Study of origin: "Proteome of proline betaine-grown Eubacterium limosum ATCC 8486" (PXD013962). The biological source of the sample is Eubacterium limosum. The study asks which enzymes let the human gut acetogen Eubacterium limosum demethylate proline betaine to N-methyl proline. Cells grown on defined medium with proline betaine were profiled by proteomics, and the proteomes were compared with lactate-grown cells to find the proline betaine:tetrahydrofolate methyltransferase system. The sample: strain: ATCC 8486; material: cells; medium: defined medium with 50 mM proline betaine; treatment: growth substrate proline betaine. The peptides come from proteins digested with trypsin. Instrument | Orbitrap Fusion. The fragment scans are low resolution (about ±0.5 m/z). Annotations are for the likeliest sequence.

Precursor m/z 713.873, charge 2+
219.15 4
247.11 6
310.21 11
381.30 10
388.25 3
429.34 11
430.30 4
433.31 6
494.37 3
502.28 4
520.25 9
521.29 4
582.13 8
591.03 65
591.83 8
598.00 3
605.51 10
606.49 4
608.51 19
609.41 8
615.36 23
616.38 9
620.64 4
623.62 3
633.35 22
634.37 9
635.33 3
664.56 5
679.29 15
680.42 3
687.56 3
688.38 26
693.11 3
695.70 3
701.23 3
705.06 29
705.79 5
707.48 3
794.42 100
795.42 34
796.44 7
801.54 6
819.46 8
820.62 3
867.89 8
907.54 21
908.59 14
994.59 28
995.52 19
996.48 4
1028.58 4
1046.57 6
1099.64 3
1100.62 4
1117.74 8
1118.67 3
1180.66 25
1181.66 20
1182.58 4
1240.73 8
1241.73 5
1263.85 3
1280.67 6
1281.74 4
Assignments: 310.21: y2 +YK | 381.30: y3 +A | 494.37: y4 +L | 608.51: y5 +N | 679.29: y6 +A | 794.42: y7 +N(+0.98) | 907.54: y8 +L | 994.59: y9 +S | 1180.66: y10 +W | 591.03: y10^2 | 664.56: y11^2 +F | 247.11: b2 +VF | 433.31: b3 +W | 520.25: b4 +S | 633.35: b5 +L | 819.46: b7 +N(+0.98)A | 1046.57: b9 +NL | 1117.74: b10 +A | 1280.67: b11 +Y | 502.28: b4-18 | 615.36: b5-18 | 801.54: b7-18 | 1028.58: b9-18 | 1099.64: b10-18 | 1100.62: b10-17 | 219.15: a2 | 605.51: a5 | 705.06: parent-18^2 | 521.29: b4 isotope | 609.41: y5 isotope | 616.38: b5-18 isotope | 634.37: b5 isotope | 680.42: y6 isotope | 795.42: y7 isotope | 820.62: b7 isotope | 908.59: y8 isotope | 995.52: y9 isotope | 1118.67: b10 isotope | 1181.66: y10 isotope | 1281.74: b11 isotope
Ranked matches:
* VFWSLN(+0.98)ANLAYK, fairly confident
* VFWSLNAN(+0.98)LAYK, doubtful
Modified residues: deamidation on N6
Elemental formula: C69H99N15O18
Monoisotopic mass: 1425.7293 Da
Matched intensity: 81%
Backbone bonds with an ion: 11 of 11
Order not fixed by the main ion series: none